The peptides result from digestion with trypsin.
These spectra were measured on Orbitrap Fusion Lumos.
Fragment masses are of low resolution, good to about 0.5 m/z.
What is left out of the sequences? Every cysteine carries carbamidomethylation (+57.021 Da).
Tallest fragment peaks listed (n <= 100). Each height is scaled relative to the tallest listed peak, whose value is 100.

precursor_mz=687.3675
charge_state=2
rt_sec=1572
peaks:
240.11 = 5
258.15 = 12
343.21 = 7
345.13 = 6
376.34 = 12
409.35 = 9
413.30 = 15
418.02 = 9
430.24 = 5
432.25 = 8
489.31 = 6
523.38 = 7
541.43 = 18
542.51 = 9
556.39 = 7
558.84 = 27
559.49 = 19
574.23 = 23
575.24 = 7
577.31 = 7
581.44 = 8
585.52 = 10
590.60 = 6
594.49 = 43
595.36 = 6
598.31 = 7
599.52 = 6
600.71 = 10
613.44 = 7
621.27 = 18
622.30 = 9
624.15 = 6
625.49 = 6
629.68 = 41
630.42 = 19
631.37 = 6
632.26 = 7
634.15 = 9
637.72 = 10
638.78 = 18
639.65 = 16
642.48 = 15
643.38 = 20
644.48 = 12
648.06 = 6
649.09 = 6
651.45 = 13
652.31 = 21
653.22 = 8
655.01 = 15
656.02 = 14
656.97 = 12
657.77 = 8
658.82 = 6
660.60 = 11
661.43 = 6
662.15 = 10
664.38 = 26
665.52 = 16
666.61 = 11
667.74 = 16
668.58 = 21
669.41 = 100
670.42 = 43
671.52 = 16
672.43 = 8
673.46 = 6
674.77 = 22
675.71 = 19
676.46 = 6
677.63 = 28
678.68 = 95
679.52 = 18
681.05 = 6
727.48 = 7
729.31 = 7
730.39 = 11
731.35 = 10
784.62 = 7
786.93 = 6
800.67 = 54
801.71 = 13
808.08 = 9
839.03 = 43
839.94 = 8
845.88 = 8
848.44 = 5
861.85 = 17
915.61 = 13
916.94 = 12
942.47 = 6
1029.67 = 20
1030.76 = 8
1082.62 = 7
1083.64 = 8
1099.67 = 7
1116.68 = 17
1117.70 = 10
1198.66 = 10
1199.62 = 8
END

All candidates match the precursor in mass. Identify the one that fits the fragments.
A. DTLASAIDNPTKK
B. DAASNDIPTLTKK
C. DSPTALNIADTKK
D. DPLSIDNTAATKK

B, peptide DAASNDIPTLTKK.

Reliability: 0.99
Peak identities: 669.41 b(7)-H2O, 678.68 p-H2O++, 800.67 y(7), 594.49 y(11)++, 670.42 b(7)-H2O M+1, 629.68 y(12)++, 558.84 y(10)++, 574.23 b(6), 1029.67 y(9), 1116.68 y(10), 801.71 y(7) M+1, 915.61 y(8), 376.34 y(3), 258.15 b(3), 1117.70 y(10) M+1, 1030.76 y(9) M+1, 575.24 b(6) M+1, 556.39 b(6)-H2O, 1082.62 b(11)-NH3, 489.31 y(4), 590.60 y(5), 345.13 b(4), 240.11 b(3)-H2O